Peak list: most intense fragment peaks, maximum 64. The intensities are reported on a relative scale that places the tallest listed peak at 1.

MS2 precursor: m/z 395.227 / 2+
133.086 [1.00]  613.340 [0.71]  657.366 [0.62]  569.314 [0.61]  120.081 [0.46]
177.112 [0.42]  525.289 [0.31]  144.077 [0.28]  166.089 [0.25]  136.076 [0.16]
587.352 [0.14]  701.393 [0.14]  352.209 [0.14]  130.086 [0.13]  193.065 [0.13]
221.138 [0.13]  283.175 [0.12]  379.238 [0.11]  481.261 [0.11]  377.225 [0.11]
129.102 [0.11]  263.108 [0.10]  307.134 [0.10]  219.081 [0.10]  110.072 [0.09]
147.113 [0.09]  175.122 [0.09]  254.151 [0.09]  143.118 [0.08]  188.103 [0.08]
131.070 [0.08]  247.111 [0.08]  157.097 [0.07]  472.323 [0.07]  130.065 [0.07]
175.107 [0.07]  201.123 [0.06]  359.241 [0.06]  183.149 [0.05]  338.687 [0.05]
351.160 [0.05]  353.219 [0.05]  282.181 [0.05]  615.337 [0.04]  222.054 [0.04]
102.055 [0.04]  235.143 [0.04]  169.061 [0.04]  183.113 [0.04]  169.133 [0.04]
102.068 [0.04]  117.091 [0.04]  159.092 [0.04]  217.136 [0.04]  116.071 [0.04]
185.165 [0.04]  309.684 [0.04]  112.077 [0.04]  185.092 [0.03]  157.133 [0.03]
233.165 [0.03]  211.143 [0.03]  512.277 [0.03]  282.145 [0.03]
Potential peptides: {"TTDLLAR": "low"}
Neutral mass: 788.439 Da
Interpreted peaks: {"y1": 175.122, "y3": 359.241, "y4": 472.323, "y5": 587.352, "b6": 615.337, "b2-H2O": 185.092, "a2": 175.107}

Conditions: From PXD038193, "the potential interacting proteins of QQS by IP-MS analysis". Species sampled: Arabidopsis thaliana. Anthers at flower stages 12-15 were collected; proteins were immunoprecipitated via the FLAG or GFP tag and analysed by LC-MS/MS on an LTQ instrument. Recorded for this sample: material: anthers; time: flower stage 12-15; genotype: wild type; extract: anti-FLAG immunoprecipitation. Proteins were digested with trypsin. Fragment spectra were generated by HCD and measured on LTQ.